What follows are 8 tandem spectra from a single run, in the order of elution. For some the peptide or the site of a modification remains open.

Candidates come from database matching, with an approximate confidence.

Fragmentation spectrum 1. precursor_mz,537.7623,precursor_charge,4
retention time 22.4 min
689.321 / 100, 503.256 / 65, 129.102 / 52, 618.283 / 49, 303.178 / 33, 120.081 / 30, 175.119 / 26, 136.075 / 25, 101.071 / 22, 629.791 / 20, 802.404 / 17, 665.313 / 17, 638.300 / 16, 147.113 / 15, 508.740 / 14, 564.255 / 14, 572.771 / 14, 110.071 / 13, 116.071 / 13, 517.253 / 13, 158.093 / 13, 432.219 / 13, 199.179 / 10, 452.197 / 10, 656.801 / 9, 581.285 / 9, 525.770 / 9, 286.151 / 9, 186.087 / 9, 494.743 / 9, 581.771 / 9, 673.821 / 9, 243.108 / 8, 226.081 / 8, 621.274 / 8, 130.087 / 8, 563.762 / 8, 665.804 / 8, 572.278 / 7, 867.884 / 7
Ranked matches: no confident match
Neutral mass: 2147.020 Da

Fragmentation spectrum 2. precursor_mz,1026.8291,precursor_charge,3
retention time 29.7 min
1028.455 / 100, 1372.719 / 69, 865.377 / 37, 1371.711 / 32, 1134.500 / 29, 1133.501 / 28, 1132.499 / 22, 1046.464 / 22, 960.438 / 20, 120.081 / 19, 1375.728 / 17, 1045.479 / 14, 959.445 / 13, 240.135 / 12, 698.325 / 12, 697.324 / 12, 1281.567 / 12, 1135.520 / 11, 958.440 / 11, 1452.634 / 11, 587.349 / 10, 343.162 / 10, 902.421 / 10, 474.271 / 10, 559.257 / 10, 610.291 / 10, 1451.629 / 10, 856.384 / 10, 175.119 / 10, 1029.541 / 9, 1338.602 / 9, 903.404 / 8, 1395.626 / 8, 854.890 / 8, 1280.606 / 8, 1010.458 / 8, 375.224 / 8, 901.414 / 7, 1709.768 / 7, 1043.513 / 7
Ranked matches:
1. TPSTVTLNNNSAPANRANQNFDEM[+15.9949]EGIR via the M+1 peak (confidence 45%)
2. TPSTVTLN[+0.9840]NNSAPANRANQNFDEM[+15.9949]EGIR (confidence 5%)
Neutral mass: 3077.465 Da (M+1 peak)
Peak labels for the leading candidate: y7 = 865.377, y20^2+ = 1132.499, imm F = 120.081, y4 = 474.271, y1 = 175.119, b26^2+ = 1395.626, b13-NH3 = 1280.606, y14 = 1709.768

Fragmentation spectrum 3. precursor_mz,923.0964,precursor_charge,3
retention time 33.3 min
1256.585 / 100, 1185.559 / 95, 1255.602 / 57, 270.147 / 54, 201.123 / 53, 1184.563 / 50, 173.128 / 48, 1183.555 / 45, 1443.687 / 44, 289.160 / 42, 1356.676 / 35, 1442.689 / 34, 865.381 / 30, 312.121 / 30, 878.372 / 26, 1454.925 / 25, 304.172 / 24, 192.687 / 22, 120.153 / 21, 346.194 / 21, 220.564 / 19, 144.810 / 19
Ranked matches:
1. TVLSHQ[+0.9840]GAVC[+57.0215]EFC[+57.0215]QPRESELYQK (confidence 20%)
2. TVLSHQGAVC[+57.0215]EFC[+57.0215]QPRESELYQ[+0.9840]K (confidence 15%)
3. TVLSHQGAVC[+57.0215]EFC[+57.0215]Q[+0.9840]PRESELYQK (confidence 10%)
4. TVLSHQGAVC[+57.0215]EFC[+57.0215]QPRESELYQK via the M+1 peak (confidence 5%)
Neutral mass: 2766.267 Da
Peak labels for the leading candidate: b2 = 201.123, b11 isotope = 1184.563, a2 = 173.128, b11 = 1183.555

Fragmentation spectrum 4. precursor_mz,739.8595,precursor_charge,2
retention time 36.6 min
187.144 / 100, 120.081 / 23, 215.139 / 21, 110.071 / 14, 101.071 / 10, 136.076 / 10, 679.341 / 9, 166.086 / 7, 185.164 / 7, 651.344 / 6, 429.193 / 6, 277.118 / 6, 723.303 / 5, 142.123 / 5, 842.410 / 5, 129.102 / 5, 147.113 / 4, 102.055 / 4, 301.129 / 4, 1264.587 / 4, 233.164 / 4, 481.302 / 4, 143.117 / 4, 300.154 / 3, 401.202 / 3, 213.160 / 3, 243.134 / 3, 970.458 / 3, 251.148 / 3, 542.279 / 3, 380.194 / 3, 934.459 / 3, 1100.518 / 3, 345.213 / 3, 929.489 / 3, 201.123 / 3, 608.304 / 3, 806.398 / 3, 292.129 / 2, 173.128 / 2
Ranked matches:
1. TIADLELHYQEF (confidence 55%)
Neutral mass: 1477.704 Da
Peak labels: a2 = 187.144, imm F = 120.081, b2 = 215.139, imm H = 110.071, imm Q = 101.071, imm Y = 136.076, y1 = 166.086, y2-H2O = 277.118, y5 = 723.303, imm E = 102.055, internal HY = 301.129, y10 = 1264.587, internal IAD = 300.154, b4 = 401.202, internal LE = 243.134, internal LH = 251.148, internal ELH = 380.194, internal YQ = 292.129

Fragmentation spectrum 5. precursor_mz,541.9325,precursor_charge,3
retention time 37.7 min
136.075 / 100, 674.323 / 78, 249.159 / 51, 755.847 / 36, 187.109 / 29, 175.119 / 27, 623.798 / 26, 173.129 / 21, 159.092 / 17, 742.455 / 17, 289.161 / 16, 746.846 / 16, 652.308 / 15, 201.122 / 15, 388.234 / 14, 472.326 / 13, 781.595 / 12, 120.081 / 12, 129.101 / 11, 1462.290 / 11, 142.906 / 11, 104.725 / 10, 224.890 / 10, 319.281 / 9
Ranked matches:
1. LYTVEYLSNMVGGR and a sodium ion in place of a proton (+21.982 Da), position not fixed by the fragments (confidence 40%)
Neutral mass: 1622.776 Da
Peak labels: imm Y = 136.075, y12^2+ = 674.323, a2 = 249.159, y13^2+ = 755.847, y1 = 175.119, y11^2+ = 623.798, internal TV-CO = 173.129, y3 = 289.161, y13-H2O^2+ = 746.846, internal TV = 201.122, y4 = 388.234

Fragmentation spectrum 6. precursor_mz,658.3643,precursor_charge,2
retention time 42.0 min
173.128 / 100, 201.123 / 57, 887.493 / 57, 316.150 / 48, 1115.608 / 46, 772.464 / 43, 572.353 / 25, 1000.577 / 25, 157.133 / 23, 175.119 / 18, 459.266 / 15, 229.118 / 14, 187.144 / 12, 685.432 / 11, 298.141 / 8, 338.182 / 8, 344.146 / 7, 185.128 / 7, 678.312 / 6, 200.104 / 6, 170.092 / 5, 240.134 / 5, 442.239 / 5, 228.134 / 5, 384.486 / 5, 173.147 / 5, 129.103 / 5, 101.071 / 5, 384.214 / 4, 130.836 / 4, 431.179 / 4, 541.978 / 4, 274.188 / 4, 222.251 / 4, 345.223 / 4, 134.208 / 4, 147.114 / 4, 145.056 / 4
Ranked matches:
1. SIDVELRQIDK (confidence 50%)
Neutral mass: 1314.714 Da
Peak labels: a2 = 173.128, b2 = 201.123, b3 = 316.150, y9 = 1115.608, y6 = 772.464, y8 = 1000.577, internal ID = 229.118, b3-H2O = 298.141, internal DVE = 344.146, y1-H2O = 129.103, imm Q = 101.071, y1 = 147.114

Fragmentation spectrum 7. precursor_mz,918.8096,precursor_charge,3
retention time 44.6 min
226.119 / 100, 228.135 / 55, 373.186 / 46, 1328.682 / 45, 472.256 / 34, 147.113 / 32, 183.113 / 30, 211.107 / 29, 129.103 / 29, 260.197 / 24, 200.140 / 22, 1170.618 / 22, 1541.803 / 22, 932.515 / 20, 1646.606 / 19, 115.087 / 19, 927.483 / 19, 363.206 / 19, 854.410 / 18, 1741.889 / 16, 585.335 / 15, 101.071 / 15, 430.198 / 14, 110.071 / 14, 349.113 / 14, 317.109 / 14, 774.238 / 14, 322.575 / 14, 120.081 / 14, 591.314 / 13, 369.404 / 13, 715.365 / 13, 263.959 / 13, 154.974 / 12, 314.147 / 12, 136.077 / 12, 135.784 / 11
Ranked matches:
1. LNSDPQFVLAQNVGTTHDLLDICLK (confidence 90%)
Neutral mass: 2753.407 Da
Peak labels: internal PQ = 226.119, b2 = 228.135, internal PQF = 373.186, y12 = 1328.682, internal PQFV = 472.256, y1 = 147.113, b2-NH3 = 211.107, y1-H2O = 129.103, y2 = 260.197, a2 = 200.140, y10 = 1170.618, y14 = 1541.803, y8 = 932.515, y17^2+ = 927.483, y3 = 363.206, internal PQFVL = 585.335, imm Q = 101.071, b4 = 430.198, imm H = 110.071, internal NSD = 317.109, imm F = 120.081, y5 = 591.314, internal AQN = 314.147

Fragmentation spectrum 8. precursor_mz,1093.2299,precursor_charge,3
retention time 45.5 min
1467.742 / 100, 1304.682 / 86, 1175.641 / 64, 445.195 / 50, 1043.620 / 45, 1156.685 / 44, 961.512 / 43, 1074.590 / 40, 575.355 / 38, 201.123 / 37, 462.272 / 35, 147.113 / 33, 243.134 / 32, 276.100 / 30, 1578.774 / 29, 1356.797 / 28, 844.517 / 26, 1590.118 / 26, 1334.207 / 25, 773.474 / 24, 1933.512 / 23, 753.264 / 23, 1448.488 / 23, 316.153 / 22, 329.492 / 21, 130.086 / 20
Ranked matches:
1. AINAIQKSWTATTYMEYETLTLGDMIRR via the M+1 peak (confidence 55%)
Neutral mass: 3276.668 Da (M+1 peak)
Peak labels: y12 = 1467.742, y11 = 1304.682, y10 = 1175.641, y8 = 961.512, y9 = 1074.590, y13-H2O = 1578.774

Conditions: Enzyme: trypsin. Instrument: Orbitrap Exploris 240; fragmentation: HCD.